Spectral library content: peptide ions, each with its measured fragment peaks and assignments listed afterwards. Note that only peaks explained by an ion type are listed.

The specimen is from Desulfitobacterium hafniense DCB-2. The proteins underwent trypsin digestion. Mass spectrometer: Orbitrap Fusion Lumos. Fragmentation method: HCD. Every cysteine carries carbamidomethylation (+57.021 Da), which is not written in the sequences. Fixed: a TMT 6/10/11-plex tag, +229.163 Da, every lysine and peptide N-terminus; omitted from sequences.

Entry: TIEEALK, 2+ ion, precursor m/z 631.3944
215.140|3 [internal IE-CO]
230.171|100 [whole tag]
243.135|4 [internal IE]
259.094|2 [internal EE]
303.224|23 [a1]
330.131|5 [internal EEA]
331.219|52 [b1]
372.178|3 [internal IEE]
376.278|49 [y1]
416.309|13 [a2]
426.294|5 [b2-H2O]
443.216|3 [internal IEEA]
444.304|24 [b2]
489.363|27 [y2]
545.353|11 [a3]
560.400|32 [y3]
573.348|39 [b3]
622.391|9 [parent-H2O(2+)]
671.433|4 [y4-H2O]
674.396|18 [a4]
684.380|3 [b4-H2O]
689.443|27 [y4]
702.391|59 [b4]
745.433|10 [a5]
755.418|3 [b5-H2O]
773.429|54 [b5]
800.476|6 [y5-H2O]
818.487|30 [y5]
858.518|6 [a6]
886.513|24 [b6]
931.571|26 [y6]
Conf.: firm, 99%

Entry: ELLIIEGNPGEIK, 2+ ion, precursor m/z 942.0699
155.082|2 [internal PG]
199.182|3 [internal LL-CO]
227.177|5 [internal LL]
230.171|42 [whole tag]
243.135|3 [internal IE]
283.105|1 [internal EGN-H2O]
284.126|10 [internal PGE]
300.157|1 [internal IEG]
301.116|1 [internal EGN]
331.220|17 [a1]
340.261|2 [internal LLI]
356.220|1 [internal IIE]
359.215|58 [b1]
376.278|34 [y1]
397.211|4 [internal PGEI]
398.169|1 [internal EGNP]
414.201|2 [internal IEGN]
444.305|17 [a2]
472.300|73 [b2]
489.363|24 [y2]
557.390|15 [a3]
585.385|100 [b3]
600.396|3 [y3-H2O]
618.407|6 [y3]
670.475|8 [a4]
675.428|5 [y4]
698.470|61 [b4]
754.471|4 [y5-H2O]
772.482|62 [y5]
783.559|2 [a5]
811.554|19 [b5]
869.499|2 [y6-NH3]
886.526|6 [y6]
997.619|7 [b7]
1054.580|3 [y8-H2O]
1072.590|12 [y8]
1083.668|4 [a8]
1111.663|10 [b8]
1185.675|12 [y9]
1298.759|6 [y10]
1394.785|2 [b11]
1411.843|2 [y11]
1524.927|1 [y12]
Conf.: firm, 99%

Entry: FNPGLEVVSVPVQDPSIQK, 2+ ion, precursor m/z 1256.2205
155.082|4 [internal PG]
169.134|5 [internal VP-CO]
185.093|3 [internal PS]
197.129|4 [internal VP]
230.171|69 [whole tag]
244.094|3 [internal QD]
268.166|5 [internal PGL]
325.188|6 [internal PVQ]
349.245|13 [a1]
376.277|26 [y1]
377.240|28 [b1]
397.210|15 [internal PGLE]
426.236|4 [internal PSIQ]
440.216|17 [internal PVQD]
463.289|14 [a2]
487.310|6 [y2-NH3]
491.284|53 [b2]
496.279|10 [internal PGLEV]
504.337|28 [y2]
588.337|5 [b3]
595.347|4 [internal PGLEVV]
617.421|9 [y3]
624.301|3 [internal PVQDPS]
628.332|3 [b4-NH3]
645.359|17 [b4]
704.453|5 [y4]
730.448|13 [a5]
758.443|18 [b5]
783.496|4 [y5-H2O]
784.484|4 [y5-NH3]
801.506|100 [y5]
859.491|9 [a6]
887.486|49 [b6]
916.533|10 [y6]
958.559|4 [a7]
959.562|4 [a7 isotope]
986.555|27 [b7]
1027.570|3 [y7-NH3]
1044.593|4 [y7]
1057.627|3 [a8]
1085.623|18 [b8]
1143.657|3 [y8]
1144.662|4 [a9]
1154.645|15 [b9-H2O]
1155.645|16 [b9-H2O isotope]
1172.655|18 [b9]
1223.696|3 [y9-NH3]
1240.714|24 [y9]
1241.716|25 [y9 isotope]
1253.712|8 [b10-H2O]
1271.726|3 [b10]
1272.725|4 [b10 isotope]
Conf.: firm, 99%

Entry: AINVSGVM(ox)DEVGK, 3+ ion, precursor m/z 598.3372
102.055|20 [E immonium]
230.171|100 [whole tag]
301.209|8 [b1]
376.278|75 [y1]
414.294|9 [b2]
433.301|55 [y2]
528.339|29 [b3]
532.370|27 [y3]
627.408|14 [b4]
661.415|8 [y4]
714.441|15 [b5]
753.451|7 [b6-H2O]
771.462|40 [b6]
776.442|13 [y5]
870.531|12 [b7]
Conf.: firm, 99%